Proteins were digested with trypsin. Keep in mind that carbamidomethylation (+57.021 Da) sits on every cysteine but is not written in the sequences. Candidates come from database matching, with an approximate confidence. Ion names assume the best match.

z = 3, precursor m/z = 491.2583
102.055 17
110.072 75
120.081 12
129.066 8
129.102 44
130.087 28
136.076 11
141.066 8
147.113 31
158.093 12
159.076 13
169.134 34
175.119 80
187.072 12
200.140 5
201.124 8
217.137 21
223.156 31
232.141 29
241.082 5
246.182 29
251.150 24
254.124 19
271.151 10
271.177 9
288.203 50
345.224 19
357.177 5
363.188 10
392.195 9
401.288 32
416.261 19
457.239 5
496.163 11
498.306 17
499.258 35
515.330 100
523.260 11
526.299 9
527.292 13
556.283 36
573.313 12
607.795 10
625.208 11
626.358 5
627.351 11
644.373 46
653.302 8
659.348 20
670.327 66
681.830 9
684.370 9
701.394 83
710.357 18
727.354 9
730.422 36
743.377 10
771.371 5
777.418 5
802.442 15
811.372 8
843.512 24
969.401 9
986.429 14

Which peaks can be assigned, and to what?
[(175.119, "y1 +R"), (288.203, "y2 +I"), (401.288, "y3 +L"), (515.330, "y4 +N"), (644.373, "y5 +E"), (701.394, "y6 +G"), (802.442, "y7 +T"), (271.151, "b2 +NR"), (499.258, "b4 +LD"), (556.283, "b5 +G"), (670.327, "b6 +N"), (771.371, "b7 +T"), (158.093, "y1-NH3"), (271.177, "y2-NH3"), (498.306, "y4-NH3"), (626.358, "y5-H2O"), (627.351, "y5-NH3"), (684.370, "y6-NH3"), (254.124, "b2-NH3"), (653.302, "b6-NH3"), (811.372, "b8-NH3"), (743.377, "a7"), (141.066, "internal TG-H2O"), (159.076, "internal TG"), (187.072, "internal GE"), (357.177, "internal ENL"), (102.055, "imm(E)")]

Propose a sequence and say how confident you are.
1) NRLDGNTGENLIR [very high]

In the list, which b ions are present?
b2, b4, b5, b6 and b7.

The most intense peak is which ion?
mz=515.330; ion=y4; description=the last 4 residues (NLIR), charge 1+

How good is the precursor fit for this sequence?
The theoretical m/z is 491.2586, which gives an error of -0.6 ppm.